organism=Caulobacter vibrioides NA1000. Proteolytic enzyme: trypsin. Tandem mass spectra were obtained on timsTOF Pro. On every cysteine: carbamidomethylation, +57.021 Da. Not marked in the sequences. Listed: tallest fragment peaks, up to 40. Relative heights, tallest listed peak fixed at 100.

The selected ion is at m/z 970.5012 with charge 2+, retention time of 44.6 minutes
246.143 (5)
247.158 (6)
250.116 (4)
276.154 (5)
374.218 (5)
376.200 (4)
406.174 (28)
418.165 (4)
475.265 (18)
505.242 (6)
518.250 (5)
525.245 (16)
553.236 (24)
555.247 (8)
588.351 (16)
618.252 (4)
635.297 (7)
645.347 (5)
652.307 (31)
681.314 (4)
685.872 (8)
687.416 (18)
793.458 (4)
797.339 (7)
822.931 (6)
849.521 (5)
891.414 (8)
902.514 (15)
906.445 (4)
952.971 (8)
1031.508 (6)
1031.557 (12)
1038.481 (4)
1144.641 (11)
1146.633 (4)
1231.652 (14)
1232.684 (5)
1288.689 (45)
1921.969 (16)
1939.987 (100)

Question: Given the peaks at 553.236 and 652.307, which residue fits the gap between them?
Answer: Between the peaks lies a gap of 99.071, matching valine (V), for which the residue mass is 99.068.

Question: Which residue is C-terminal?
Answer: Arginine, R.

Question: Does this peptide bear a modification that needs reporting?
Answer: No, nothing to report.

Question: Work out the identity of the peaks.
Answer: a2+ 250.116; y3+ 374.218; b3+ 406.174; y4+ 475.265; a4+ 525.245; b4+ 553.236; y5+ 588.351; b5+ 652.307; y13-NH3++ 685.872; y6+ 687.416; y15-H2O++ 822.931; y8+ 902.514; y9+ 1031.557; b9+ 1038.481; y10+ 1144.641; y11+ 1231.652; y12+ 1288.689; prec+ 1939.987

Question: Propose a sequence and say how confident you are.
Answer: {"YNQFVGSLESQVLTQAR": "99%"}

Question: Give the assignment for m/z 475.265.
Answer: m/z 475.265 represents y4+, namely the last 4 residues (TQAR), charge 1+.

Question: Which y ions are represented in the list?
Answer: y3, y4, y5, y6, y8, y9, y10, y11 and y12.

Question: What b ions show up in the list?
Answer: b3, b4, b5 and b9.